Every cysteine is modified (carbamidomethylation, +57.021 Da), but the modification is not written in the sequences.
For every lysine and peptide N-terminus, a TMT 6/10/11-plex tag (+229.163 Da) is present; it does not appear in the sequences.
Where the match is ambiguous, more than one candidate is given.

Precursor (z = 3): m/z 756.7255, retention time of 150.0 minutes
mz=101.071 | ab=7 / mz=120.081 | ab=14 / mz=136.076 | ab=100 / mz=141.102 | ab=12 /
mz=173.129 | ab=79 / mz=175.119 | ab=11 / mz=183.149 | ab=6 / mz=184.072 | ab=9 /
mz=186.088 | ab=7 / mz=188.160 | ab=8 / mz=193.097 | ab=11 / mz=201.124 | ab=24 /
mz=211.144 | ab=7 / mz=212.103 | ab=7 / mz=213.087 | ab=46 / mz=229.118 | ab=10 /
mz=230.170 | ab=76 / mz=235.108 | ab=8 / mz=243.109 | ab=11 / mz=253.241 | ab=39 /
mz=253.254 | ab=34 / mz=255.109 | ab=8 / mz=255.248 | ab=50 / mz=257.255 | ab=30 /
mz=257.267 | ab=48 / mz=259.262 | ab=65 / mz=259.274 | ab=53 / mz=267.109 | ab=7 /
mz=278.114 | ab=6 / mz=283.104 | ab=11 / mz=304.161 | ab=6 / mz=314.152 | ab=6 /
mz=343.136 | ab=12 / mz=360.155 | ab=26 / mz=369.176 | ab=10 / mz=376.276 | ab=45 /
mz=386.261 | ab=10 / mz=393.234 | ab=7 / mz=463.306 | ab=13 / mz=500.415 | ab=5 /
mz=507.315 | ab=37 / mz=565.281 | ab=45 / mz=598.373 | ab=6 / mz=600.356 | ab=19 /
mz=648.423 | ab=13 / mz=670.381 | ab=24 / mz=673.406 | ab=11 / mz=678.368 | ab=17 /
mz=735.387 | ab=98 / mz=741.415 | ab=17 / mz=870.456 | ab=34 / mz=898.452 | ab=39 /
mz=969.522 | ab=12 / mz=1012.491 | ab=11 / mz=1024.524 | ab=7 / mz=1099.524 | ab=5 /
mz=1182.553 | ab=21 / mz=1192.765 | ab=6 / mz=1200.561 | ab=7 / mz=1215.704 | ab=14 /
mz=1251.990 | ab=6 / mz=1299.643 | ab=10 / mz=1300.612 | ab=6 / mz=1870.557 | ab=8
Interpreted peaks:
376.276	y1
507.315	y2
670.381	y3
741.415	y4
870.456	y5
969.522	y6
393.234	b1
565.281	b3
678.368	b4
735.387	b5
898.452	b6
1012.491	b7
1099.524	b8
1200.561	b9
1299.643	b10
1182.553	b9-H2O
136.076	immonium Y
230.170	intact tag
First choice: YGDLGYNSTVVEAYMK
Assignment confidence: confident
Molecular formula: C97[13C]8H160N20[15N]2O31S | Theoretical neutral mass: 2267.1550 Da | Precursor error: -0.1 ppm | Backbone bonds with an ion: 14 of 15 | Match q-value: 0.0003 | Taxon: Mytilus galloprovincialis

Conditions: The specimen is from Mytilus galloprovincialis. Sample details: material: oocytes; multiplexed conditions: seawater control, DMSO 1.5 M, ethylene glycol 1.5 M, each cryoprotectant with flash freezing or monitored slow freezing; fraction: 4. Proteins were digested with trypsin. Data acquired on LTQ Orbitrap Elite.